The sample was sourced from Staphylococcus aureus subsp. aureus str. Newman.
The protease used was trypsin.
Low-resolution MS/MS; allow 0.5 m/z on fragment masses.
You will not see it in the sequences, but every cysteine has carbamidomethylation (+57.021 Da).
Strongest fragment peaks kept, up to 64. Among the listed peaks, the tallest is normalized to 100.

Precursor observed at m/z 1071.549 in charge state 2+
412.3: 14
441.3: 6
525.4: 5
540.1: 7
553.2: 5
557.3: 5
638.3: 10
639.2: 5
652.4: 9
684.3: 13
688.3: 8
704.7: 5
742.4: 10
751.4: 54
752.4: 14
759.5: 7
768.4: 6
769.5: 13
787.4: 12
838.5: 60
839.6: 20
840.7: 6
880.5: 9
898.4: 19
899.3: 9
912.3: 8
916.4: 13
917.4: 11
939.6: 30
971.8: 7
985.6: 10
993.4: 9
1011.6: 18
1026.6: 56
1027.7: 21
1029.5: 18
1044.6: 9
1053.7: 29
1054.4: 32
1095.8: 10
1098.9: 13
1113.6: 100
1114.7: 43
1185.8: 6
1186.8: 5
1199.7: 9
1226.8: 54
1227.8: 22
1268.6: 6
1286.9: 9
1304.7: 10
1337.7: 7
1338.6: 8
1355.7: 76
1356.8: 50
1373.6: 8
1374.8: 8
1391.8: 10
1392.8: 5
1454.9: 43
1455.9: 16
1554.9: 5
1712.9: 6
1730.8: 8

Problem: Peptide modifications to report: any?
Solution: Yes, specifically a heavy SILAC label on K21.

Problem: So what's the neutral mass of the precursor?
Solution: 2141.083 Da, where the mass equals 2 times (m/z − 1.00728).

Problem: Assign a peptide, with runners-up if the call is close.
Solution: LSTGDDVVELSSTSPEIGTVK(+8) [99%]

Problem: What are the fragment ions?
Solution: y4 at 412.3, y5 +I at 525.4, y7 +PE at 751.4, y8 +S at 838.5, y9 +T at 939.6, y10 +S at 1026.6, y11 +S at 1113.6, y11++ at 557.3, y12 +L at 1226.8, y13 +E at 1355.7, y14 +V at 1454.9, b7 at 688.3, b8 +V at 787.4, b9 +E at 916.4, b10 +L at 1029.5, b13 +SST at 1304.7, b17 at 1730.8, y13-H2O at 1337.7, y13-NH3 at 1338.6, y15-H2O++ at 768.4, b8-H2O at 769.5, b9-H2O at 898.4, b10-H2O at 1011.6, b14-H2O at 1373.6, b17-H2O at 1712.9, a8 at 759.5, y7 13C at 752.4, y8 13C at 839.6, b9-H2O 13C at 899.3, y10 13C at 1027.7, y11 13C at 1114.7, y12 13C at 1227.8, y13 13C at 1356.8, y14 13C at 1455.9

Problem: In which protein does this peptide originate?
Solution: Beta sliding clamp (dnaN, P0A024), residues 292 to 312; number of other genes with the same peptide: 1.